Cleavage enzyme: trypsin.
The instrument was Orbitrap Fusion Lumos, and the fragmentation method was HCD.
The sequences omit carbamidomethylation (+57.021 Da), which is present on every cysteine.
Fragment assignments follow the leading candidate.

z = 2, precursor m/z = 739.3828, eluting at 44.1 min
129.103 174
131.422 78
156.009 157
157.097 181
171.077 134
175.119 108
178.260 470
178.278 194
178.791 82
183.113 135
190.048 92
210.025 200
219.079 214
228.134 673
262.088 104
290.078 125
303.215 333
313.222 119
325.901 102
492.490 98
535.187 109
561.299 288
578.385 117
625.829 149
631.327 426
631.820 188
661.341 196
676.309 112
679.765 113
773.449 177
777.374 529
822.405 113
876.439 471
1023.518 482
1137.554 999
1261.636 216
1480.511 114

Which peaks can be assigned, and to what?
- a(2), 129.103
- b(2), 157.097
- y(1), 175.119
- b(3), 228.134
- y(2), 303.215
- y(10)(2+), 625.829
- y(11)(2+), 661.341
- y(6), 777.374
- y(7), 876.439
- y(8), 1023.518
- y(9), 1137.554

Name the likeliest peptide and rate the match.
GVAINFVTEEDKR
ID confidence: secure
Could also be: n/a